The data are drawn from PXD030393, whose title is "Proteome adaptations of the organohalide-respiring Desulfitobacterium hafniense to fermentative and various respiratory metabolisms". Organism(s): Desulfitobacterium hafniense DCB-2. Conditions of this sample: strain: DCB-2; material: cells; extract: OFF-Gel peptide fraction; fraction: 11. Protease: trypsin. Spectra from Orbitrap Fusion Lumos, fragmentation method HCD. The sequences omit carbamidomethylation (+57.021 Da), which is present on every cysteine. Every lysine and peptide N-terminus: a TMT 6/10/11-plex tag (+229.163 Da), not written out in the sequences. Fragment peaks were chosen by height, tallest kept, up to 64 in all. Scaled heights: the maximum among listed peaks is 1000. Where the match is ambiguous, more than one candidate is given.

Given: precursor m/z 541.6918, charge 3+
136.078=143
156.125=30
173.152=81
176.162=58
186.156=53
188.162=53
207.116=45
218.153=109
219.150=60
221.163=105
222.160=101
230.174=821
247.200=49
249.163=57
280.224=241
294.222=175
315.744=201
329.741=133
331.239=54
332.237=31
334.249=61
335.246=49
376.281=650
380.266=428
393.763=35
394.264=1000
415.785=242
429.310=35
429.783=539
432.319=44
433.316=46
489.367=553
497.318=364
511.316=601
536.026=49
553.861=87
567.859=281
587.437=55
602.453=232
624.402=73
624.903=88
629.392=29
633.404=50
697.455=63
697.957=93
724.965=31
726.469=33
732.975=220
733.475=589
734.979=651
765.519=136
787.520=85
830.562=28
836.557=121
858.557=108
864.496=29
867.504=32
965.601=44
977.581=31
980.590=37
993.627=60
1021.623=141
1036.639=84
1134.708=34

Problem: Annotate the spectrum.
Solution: y1 +K at 376.281 | y2 +L at 489.367 | y3 +L at 602.453 | y4 +Y at 765.519 | y5 +A at 836.557 | y6 +E at 965.601 | y7 +A at 1036.639 | b1 +K at 587.437 | b1^2 at 294.222 | b2^2 +A at 329.741 | b3 +E at 787.520 | b3^2 at 394.264 | b4 +A at 858.557 | b4^2 at 429.783 | b5 +Y at 1021.623 | b5^2 at 511.316 | b6 +L at 1134.708 | b6^2 at 567.859 | b7^2 +L at 624.402 | a4 at 830.562 | a5 at 993.627 | immonium Y at 136.078 | intact tag at 230.174 | b7^2 iso1 at 624.903

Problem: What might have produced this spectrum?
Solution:
1) KAEAYLLK	99%